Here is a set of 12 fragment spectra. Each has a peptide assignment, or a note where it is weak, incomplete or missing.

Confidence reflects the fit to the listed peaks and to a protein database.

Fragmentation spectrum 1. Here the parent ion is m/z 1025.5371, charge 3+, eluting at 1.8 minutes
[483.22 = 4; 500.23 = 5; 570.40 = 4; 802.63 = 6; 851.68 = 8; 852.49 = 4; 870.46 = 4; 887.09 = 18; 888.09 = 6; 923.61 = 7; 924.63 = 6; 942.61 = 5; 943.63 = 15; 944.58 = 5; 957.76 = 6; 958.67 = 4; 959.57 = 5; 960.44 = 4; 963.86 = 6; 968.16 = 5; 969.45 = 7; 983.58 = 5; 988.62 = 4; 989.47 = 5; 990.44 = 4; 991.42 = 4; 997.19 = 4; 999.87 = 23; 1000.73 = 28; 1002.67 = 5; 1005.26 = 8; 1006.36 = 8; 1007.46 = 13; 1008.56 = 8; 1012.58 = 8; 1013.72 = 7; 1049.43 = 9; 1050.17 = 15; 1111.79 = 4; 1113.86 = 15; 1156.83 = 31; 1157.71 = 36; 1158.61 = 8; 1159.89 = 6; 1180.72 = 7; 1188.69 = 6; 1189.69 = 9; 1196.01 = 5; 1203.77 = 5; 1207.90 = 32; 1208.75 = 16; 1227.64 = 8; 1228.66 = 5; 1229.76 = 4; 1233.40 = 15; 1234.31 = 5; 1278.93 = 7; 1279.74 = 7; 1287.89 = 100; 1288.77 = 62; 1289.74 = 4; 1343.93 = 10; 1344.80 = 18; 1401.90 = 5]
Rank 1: ANSNIC[+57.0215]TSQVLLANIASLYAVYHGPVGLK at M+1, probability 40%; ANSNIC[+57.0215]TSQ[+0.9840]VLLANIASLYAVYHGPVGLK, probability 30%; ANSNIC[+57.0215]TSQVLLAN[+0.9840]IASLYAVYHGPVGLK, probability 10%
Interpreted peaks (first sequence):
483.22: b5-NH3+
500.23: b5+
570.40: y6+
851.68: y16++
887.09: y17++
943.63: y18++
969.45: y9+
999.87: y19++
1049.43: y20++
1113.86: y21++
1156.83: y22++
1188.69: b11+
1203.77: y11+
1207.90: y23++
1287.89: y24++

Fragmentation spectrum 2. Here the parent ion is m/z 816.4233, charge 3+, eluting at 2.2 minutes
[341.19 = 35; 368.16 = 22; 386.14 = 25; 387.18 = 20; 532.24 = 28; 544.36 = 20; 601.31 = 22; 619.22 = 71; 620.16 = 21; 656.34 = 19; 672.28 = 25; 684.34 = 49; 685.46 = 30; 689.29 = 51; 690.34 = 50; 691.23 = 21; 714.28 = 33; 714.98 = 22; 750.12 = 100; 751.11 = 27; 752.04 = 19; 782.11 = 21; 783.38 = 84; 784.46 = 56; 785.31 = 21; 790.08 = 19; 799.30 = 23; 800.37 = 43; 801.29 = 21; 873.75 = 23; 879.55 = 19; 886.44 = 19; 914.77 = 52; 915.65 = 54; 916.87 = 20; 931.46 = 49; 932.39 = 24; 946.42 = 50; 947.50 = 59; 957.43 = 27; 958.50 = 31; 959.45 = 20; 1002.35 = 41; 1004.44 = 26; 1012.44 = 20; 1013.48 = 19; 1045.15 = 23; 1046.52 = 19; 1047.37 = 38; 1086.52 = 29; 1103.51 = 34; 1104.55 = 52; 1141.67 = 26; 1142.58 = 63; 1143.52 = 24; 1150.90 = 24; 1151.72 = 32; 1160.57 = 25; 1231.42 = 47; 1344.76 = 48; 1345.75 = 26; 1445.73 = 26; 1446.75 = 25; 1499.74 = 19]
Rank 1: GALVDDIVYTIALTAIQASQQQQ[+0.9840], probability 65%; GALVDDIVYTIALTAIQASQQQ[+0.9840]Q, probability 30%
Too few site-determining ions to place the modification firmly.
Interpreted peaks (first sequence):
341.19: b4+
386.14: y3-H2O+
532.24: y4+
601.31: y5-H2O+
619.22: y5+
620.16: y5+ M+1
656.34: a7+
672.28: y6-H2O+
684.34: b7+
714.28: b14-H2O++
750.12: b15-H2O++
783.38: b8+
800.37: y7-H2O+
879.55: b17++
914.77: b18++
931.46: y8+
932.39: y8+ M+1
946.42: b9+
958.50: b19++
1002.35: y9+
1047.37: b10+
1086.52: b21++ or y10-NH3+
1103.51: y10+
1141.67: b22-H2O++
1150.90: b22++
1160.57: b11+
1344.76: b13+
1345.75: b13+ M+1
1445.73: b14+
1446.75: b14+ M+1

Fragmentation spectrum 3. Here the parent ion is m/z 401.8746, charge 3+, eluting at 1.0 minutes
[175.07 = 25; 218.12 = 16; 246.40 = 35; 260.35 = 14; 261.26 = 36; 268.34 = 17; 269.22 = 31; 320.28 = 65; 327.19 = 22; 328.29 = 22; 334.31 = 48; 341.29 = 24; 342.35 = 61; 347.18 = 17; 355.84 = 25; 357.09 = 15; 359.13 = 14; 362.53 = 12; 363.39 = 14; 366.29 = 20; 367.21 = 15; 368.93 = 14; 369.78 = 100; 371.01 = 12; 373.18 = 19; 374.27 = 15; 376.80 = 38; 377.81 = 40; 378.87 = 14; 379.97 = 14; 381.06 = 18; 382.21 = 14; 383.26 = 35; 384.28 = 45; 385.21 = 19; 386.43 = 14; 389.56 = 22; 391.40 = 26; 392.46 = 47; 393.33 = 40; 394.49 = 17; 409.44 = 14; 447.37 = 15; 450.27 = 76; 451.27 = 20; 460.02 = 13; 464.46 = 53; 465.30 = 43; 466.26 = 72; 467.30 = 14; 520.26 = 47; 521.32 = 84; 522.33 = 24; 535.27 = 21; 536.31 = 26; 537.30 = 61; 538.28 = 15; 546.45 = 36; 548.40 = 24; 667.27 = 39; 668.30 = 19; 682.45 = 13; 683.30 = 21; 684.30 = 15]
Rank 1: DGHP[+15.9949]LFAGFVK, probability 40%; DGH[+15.9949]PLFAGFVK, probability 25%
Too few site-determining ions to place the modification firmly.
Interpreted peaks (first sequence):
261.26: y5++
342.35: b6++
377.81: b7++
391.40: y7++
393.33: y3+
450.27: y4+
451.27: y4+ M+1
521.32: y5+
522.33: y5+ M+1
536.31: b5+
683.30: b6+

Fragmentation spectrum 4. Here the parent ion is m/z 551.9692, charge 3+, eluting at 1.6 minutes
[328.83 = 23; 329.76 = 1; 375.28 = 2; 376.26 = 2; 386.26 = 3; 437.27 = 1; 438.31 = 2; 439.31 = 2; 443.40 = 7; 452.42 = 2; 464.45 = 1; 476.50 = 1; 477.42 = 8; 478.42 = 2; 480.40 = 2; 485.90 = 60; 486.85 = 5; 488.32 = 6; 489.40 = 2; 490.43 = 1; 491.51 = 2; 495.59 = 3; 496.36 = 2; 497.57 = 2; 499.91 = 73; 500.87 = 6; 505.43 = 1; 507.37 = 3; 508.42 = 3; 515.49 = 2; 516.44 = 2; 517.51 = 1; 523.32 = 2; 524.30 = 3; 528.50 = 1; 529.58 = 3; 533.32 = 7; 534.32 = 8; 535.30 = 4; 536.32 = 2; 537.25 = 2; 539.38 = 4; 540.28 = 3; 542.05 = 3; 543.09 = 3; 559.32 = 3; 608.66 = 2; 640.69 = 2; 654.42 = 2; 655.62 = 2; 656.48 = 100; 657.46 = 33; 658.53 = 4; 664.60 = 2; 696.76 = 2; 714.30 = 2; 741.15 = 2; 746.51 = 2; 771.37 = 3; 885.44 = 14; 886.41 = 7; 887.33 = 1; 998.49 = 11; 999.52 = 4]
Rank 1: DPLNALM[+15.9949]NIPAILSR, probability 60%; DP[+15.9949]LNALMNIPAILSR, probability 15%
Too few site-determining ions to place the modification firmly.
Interpreted peaks (first sequence):
328.83: y6++
375.28: y3+
386.26: b7++
443.40: b8++
488.32: y4+
489.40: y4+ M+1
499.91: b9++
559.32: y5+
656.48: y6+
657.46: y6+ M+1
771.37: b7+
885.44: b8+
886.41: b8+ M+1
998.49: b9+
999.52: b9+ M+1

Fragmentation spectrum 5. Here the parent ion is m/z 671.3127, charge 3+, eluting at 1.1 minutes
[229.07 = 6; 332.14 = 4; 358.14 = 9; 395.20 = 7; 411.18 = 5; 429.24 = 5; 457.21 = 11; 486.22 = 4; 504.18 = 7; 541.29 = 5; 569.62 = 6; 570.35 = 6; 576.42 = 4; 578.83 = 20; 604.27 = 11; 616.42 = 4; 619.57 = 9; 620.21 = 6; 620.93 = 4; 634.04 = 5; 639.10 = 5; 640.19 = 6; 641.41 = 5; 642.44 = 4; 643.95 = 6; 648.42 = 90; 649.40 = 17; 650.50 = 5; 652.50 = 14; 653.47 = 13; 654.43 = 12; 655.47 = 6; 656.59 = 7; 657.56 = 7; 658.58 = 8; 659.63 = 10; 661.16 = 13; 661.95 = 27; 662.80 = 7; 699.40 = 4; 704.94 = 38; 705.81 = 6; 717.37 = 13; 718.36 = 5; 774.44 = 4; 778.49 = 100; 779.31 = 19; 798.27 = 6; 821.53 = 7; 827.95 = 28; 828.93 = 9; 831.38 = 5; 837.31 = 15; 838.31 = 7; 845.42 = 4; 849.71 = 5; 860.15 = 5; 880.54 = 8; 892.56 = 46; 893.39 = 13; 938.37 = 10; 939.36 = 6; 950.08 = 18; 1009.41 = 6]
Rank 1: IDEVFIGSC[+57.0215]M[+15.9949]TNIGHFR, probability 60%; IDEVFIGSC[+57.0215]MTNIGH[+15.9949]FR, probability 15%
Too few site-determining ions to place the modification firmly.
Interpreted peaks (first sequence):
229.07: b2+
358.14: b3+
457.21: b4+
604.27: b5+
619.57: y10++
648.42: y11++
699.40: b6-H2O+
704.94: y12++
717.37: b6+
718.36: b6+ M+1
774.44: b7+
778.49: y13++
827.95: y14++
837.31: b15-NH3++ or b15-H2O++
892.56: y15++
950.08: y16++

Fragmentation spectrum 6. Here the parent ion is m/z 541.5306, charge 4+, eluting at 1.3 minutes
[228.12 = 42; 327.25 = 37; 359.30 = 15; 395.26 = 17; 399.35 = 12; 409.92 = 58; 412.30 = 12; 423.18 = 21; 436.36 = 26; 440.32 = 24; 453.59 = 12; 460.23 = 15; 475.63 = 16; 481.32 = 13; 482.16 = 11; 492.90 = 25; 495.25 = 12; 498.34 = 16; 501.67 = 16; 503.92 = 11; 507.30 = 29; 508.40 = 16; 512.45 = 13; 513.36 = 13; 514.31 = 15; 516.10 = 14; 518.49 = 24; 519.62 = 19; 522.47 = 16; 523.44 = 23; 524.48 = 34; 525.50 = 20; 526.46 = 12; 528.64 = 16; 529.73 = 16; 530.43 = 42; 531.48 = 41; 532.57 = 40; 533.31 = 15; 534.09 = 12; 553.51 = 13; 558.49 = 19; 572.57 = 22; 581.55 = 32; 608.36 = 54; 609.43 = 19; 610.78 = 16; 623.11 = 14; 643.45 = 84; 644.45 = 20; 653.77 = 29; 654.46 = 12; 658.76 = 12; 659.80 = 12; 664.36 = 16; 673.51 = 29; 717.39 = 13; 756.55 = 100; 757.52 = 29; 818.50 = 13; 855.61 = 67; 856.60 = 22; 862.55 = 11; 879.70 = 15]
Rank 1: GLM[+31.9898]AKPDGSIIETPITANFR, probability 85%
Explained intensity: 25%; Backbone bonds with an ion: 8 of 19; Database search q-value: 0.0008; Residues the ladder does not order: G1-K5, P6-I10, P14-I15, N18-R20
Interpreted peaks:
409.92: y7++
436.36: y3+
507.30: y4+
533.31: b5+
558.49: b11++
581.55: y10++
608.36: y5+
609.43: y5+ M+1
623.11: b12++
673.51: b13++
818.50: y7+
855.61: b17-H2O++

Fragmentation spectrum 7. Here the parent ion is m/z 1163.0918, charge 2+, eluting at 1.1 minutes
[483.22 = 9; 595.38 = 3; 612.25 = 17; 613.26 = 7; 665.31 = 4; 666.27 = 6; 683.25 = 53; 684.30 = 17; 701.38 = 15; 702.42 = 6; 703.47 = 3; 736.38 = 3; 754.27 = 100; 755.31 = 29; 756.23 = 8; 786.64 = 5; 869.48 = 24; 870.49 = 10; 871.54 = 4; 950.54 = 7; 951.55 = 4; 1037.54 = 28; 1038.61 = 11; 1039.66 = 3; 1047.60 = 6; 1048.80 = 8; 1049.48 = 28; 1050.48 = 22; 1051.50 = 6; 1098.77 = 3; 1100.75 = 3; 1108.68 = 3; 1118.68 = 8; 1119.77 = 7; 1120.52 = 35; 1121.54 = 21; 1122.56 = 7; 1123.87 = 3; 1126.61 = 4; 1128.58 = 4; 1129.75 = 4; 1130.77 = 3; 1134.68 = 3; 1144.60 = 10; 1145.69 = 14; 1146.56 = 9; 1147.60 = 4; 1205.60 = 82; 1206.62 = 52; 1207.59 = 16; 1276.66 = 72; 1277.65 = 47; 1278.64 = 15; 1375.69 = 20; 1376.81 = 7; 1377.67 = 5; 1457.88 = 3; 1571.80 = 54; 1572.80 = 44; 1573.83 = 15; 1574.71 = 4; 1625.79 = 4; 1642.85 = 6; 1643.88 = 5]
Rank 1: unknown

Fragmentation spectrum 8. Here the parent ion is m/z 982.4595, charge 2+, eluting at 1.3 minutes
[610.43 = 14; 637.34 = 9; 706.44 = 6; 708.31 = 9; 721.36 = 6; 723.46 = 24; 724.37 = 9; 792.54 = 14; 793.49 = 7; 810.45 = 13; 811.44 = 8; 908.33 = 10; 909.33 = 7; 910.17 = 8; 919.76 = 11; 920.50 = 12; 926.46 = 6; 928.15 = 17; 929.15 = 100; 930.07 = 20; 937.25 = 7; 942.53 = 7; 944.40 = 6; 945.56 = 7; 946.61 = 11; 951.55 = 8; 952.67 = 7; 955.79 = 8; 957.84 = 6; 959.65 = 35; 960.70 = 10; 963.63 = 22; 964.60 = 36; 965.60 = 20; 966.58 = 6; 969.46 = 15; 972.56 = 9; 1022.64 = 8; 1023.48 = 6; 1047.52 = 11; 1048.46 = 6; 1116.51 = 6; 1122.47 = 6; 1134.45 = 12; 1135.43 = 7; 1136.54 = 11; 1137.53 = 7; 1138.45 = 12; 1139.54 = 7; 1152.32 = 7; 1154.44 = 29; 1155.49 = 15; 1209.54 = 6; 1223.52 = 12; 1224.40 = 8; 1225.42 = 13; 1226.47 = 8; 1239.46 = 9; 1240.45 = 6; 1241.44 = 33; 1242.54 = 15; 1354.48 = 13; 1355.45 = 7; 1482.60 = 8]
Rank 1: APSLLQLSPDW[+31.9898]TSNSC[+57.0215]R, probability 40%
Interpreted peaks:
610.43: b6+
706.44: b7-NH3+
723.46: b7+
792.54: b8-H2O+
810.45: b8+
811.44: b8+ M+1
1022.64: b10+
1023.48: b10+ M+1
1154.44: y9+
1155.49: y9+ M+1
1223.52: b11-NH3+ or y10-H2O+
1241.44: y10+
1242.54: y10+ M+1
1354.48: y11+
1355.45: y11+ M+1
1482.60: y12+

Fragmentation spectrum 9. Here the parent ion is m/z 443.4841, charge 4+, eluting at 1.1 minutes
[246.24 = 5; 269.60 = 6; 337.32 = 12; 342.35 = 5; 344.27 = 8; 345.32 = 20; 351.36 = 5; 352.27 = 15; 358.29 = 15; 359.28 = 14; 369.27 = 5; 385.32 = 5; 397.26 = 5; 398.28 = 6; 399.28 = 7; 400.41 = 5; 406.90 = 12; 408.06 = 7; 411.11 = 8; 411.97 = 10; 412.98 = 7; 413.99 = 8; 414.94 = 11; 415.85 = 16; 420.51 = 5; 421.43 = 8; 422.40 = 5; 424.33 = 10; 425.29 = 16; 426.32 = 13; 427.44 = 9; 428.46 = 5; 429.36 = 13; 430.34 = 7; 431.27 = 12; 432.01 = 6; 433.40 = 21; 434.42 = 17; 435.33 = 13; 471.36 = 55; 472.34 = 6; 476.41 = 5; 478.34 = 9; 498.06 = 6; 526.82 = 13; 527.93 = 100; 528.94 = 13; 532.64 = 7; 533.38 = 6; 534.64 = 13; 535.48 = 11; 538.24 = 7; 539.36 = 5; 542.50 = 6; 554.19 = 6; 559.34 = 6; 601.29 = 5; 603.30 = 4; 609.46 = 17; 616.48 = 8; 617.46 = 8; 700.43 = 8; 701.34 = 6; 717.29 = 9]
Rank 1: none found

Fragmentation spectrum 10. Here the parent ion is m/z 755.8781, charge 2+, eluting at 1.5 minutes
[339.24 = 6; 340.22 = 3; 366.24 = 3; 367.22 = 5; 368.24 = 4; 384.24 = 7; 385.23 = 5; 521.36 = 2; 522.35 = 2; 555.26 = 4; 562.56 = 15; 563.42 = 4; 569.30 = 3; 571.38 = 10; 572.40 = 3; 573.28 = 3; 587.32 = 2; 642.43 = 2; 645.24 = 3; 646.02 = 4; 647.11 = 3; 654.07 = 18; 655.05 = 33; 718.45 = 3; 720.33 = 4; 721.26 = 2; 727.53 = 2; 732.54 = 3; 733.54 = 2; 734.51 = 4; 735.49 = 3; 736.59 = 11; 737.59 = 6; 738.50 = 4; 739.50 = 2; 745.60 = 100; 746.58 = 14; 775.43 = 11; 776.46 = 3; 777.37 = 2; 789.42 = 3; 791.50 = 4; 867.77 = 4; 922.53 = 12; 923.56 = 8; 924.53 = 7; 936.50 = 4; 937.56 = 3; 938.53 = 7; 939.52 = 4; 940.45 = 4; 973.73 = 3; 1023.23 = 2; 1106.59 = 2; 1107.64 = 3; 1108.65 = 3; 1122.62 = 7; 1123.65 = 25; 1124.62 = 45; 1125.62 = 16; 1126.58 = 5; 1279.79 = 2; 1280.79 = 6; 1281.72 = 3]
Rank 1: SDPSWFGFP[+15.9949]ITLK, probability 30%
Interpreted peaks:
555.26: b5-H2O+
569.30: y5-H2O+
573.28: b5+
587.32: y5+
655.05: y11++
720.33: b6+
721.26: b6+ M+1
734.51: y6+
791.50: y7+
938.53: y8+
939.52: y8+ M+1
1106.59: y9-H2O+
1107.64: y9-NH3+
1124.62: y9+
1125.62: y9+ M+1

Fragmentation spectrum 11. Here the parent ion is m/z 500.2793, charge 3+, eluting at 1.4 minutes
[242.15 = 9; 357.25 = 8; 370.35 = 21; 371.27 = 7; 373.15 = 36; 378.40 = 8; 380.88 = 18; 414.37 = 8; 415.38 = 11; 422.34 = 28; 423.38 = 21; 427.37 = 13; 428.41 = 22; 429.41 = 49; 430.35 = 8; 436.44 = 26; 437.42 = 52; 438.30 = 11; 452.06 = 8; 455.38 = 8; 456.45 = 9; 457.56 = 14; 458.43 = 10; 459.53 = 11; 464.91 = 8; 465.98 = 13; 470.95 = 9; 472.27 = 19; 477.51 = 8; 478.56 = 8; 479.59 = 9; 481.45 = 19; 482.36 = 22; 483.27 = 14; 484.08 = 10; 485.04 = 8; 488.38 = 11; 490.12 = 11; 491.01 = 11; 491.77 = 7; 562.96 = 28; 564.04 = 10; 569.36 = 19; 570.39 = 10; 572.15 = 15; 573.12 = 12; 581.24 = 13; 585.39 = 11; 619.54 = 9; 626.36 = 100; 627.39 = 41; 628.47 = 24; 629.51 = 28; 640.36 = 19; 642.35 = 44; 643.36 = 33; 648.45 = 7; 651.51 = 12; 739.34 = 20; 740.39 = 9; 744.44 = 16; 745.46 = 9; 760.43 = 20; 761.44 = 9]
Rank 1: unidentified

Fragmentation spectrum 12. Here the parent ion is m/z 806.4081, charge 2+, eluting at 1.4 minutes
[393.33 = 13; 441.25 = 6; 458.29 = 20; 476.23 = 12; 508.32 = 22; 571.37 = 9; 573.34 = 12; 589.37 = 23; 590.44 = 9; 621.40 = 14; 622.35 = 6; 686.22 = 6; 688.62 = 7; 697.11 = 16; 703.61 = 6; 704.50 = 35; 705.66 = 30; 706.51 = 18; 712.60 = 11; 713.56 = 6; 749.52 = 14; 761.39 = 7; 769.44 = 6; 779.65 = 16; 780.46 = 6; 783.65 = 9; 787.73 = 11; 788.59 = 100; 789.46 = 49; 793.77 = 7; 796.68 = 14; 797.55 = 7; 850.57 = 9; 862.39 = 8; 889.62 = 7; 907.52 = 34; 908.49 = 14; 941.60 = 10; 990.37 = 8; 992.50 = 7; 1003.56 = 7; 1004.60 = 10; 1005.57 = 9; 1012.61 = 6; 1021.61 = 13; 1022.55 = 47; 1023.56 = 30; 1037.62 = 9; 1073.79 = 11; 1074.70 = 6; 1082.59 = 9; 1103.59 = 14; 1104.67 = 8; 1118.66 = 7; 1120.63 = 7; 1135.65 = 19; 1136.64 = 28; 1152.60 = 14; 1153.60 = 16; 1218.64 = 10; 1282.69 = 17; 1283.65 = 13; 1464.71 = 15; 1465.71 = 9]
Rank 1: SLQFLDGTQLDFVK at M+1, probability 90%
Explained intensity: 46%; Backbone bonds with an ion: 10 of 13; Residues the ladder does not order: S1-Q3, F12-V13
Interpreted peaks:
393.33: y3+
458.29: b4-H2O+
476.23: b4+
508.32: y4+
571.37: b5-H2O+
589.37: b5+
590.44: b5+ M+1
621.40: y5+
622.35: y5+ M+1
704.50: b6+
749.52: y6+
761.39: b7+
850.57: y7+
862.39: b8+
889.62: y8-H2O+
907.52: y8+
908.49: y8+ M+1
1022.55: y9+
1023.56: y9+ M+1
1103.59: b10+
1104.67: b10+ M+1
1118.66: y10-NH3+
1135.65: y10+
1218.64: b11+
1282.69: y11+
1283.65: y11+ M+1
1464.71: b13+
1465.71: b13+ M+1

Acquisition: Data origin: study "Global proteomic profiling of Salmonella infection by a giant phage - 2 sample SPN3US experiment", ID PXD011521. The study profiles the proteome of Salmonella enterica serovar Typhimurium cells infected with the giant phage SPN3US. It compares them with an uninfected culture at 20 minutes post infection. Each sample's gel lane was cut into six slices that were analysed separately. The proteins had been digested by trypsin. Spectra from LTQ Orbitrap Velos. Expect fragment mass errors of up to 0.5 m/z.